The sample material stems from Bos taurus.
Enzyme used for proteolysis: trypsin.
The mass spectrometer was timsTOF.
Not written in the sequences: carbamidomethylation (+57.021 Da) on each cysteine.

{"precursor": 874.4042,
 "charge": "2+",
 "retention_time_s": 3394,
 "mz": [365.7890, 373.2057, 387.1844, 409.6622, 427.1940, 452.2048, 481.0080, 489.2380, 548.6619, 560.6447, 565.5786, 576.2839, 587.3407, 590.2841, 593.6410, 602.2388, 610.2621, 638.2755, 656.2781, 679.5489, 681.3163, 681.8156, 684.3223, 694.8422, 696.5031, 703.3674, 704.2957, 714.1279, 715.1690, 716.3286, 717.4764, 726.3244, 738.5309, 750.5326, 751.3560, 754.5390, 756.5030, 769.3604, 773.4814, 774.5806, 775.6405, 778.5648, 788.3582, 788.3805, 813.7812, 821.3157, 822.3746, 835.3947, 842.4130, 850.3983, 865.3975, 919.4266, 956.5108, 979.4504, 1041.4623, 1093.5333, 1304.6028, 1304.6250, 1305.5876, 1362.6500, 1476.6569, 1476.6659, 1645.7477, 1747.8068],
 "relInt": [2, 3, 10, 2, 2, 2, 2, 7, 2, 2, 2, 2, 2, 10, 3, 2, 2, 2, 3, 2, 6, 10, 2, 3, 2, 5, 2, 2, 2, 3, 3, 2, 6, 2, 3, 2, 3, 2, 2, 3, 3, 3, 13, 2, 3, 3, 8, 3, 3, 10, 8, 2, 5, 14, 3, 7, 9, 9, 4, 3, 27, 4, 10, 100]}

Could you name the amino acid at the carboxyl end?
That is arginine (R).

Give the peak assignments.
489.2380 y4, 590.2841 y5, 703.3674 y6, 850.3983 y7, 979.4504 y8, 1304.6250 y11, 681.3163 y12^2+, 1476.6659 y13, 788.3805 y14^2+, 387.1844 b4, 656.2781 b7, 769.3604 b8, 638.2755 b7-H2O, 751.3560 b8-H2O, 865.3975 parent-H2O^2+, 1747.8068 parent

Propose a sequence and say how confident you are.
{"TAVDGPDLEM(ox)LTGQER": "confident, 99%"}

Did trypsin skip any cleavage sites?
There are none.